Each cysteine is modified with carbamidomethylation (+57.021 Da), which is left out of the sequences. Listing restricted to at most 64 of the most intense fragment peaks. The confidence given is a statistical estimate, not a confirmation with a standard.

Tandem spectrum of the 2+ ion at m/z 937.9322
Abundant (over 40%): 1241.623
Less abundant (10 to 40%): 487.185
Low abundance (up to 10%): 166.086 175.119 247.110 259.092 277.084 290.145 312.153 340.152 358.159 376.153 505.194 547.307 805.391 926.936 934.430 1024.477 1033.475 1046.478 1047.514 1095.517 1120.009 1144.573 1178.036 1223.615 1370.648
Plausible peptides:
#1 EEVM(+15.99)EPPLEEESLEAK (99%)
Molecular formula: C79H127N17O33S; Calculated monoisotopic mass: 1873.8503 Da; Precursor mass error: -0.2 ppm; Matched intensity: 87%; Bond coverage: 9 of 15; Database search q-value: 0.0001; Protein match: Nestin (NES, P48681); Protein positions: 1117-1132; Organism: Homo sapiens; Residues whose order the peaks leave open: S12-K16
Marked peaks: 247.110 -> int(VM(+15.99)); 259.092 -> b2; 277.084 -> int(M(+15.99)E); 340.152 -> b3-H2O; 358.159 -> b3; 376.153 -> int(EVM(+15.99)); 487.185 -> b4-H2O; 505.194 -> b4; 547.307 -> y5; 805.391 -> y7; 934.430 -> y8; 1047.514 -> y9; 1144.573 -> y10; 1223.615 -> y11-H2O; 1241.623 -> y11; 1370.648 -> y12

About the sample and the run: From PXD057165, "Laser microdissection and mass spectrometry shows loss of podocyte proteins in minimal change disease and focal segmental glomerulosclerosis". Species of origin: Homo sapiens. Sample details: material: kidney glomeruli (laser-microdissected, FFPE biopsy); clinical group: control (time zero kidney transplant). The sample was digested using trypsin. Acquisition was done on Q Exactive.